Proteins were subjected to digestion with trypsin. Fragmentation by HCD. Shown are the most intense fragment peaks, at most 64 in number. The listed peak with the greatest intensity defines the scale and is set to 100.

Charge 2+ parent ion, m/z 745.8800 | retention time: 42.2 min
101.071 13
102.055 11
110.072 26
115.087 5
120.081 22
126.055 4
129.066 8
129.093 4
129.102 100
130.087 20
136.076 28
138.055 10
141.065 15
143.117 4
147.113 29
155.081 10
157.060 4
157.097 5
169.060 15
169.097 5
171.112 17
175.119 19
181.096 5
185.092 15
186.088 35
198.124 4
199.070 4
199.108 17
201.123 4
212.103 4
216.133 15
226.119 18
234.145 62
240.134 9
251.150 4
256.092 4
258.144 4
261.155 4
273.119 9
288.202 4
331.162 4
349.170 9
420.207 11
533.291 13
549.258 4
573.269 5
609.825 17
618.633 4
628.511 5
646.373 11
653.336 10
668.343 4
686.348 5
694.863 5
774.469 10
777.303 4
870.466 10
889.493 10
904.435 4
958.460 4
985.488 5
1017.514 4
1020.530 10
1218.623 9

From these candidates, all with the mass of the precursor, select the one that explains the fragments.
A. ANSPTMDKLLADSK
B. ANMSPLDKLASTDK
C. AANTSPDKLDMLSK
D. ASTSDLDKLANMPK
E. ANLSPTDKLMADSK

Choice A, ANSPTMDKLLADSK. Number of matched b and y ions: 15 for A, 3 for B, 2 for C, 1 for D and 6 for E.

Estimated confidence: 0.99
Explained peaks: 147.11: y(1) +K; 234.15: y(2) +S; 349.17: y(3) +D; 420.21: y(4) +A; 533.29: y(5) +L; 646.37: y(6) +L; 774.47: y(7) +K; 889.49: y(8) +D; 1020.53: y(9) +M; 1218.62: y(11) +PT; 609.83: y(11)(2+); 653.34: y(12)(2+) +S; 186.09: b(2) +AN; 273.12: b(3) +S; 958.46: b(9); 129.10: y(1)-18; 130.09: y(1)-17; 216.13: y(2)-18; 331.16: y(3)-18; 169.06: b(2)-17; 256.09: b(3)-17; 573.27: internal PTMDK; 686.35: internal PTMDKL